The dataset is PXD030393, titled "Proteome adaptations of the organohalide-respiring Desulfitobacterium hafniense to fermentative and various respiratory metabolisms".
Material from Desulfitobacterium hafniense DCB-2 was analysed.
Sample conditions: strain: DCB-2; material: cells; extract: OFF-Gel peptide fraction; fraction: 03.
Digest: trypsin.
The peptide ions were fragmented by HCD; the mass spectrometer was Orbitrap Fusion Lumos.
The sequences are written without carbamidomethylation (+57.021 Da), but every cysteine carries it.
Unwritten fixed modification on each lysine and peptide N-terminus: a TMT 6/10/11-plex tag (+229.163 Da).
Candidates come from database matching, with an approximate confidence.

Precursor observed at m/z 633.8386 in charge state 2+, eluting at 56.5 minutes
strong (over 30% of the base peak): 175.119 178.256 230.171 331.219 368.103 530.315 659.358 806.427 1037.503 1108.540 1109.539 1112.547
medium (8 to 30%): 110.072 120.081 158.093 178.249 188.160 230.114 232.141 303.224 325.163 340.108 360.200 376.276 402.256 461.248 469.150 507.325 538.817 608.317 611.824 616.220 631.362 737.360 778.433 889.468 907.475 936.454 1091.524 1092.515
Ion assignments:
175.119	y1
232.141	y2
360.200	y3
461.248	y4
608.317	y5
737.360	y6
936.454	y8
331.219	b1
402.256	b2
530.315	b3
659.358	b4
806.427	b5
907.475	b6
158.093	y1-NH3
889.468	b6-H2O
303.224	a1
631.362	a4
778.433	a5
120.081	Imm-F
230.171	whole tag
Proposed peptide: TAQEFTQGR
Probability correct: 0.99
Competing matches: n/a
Formula: C51[13C]4H88N15[15N]O18 | Monoisotopic mass: 1265.6567 Da | Mass error: +4.7 ppm | Matched intensity: 49% | Backbone bonds with an ion: 8 of 8 | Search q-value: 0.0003 | Taxon: Desulfitobacterium hafniense | Residues the ladder does not order: none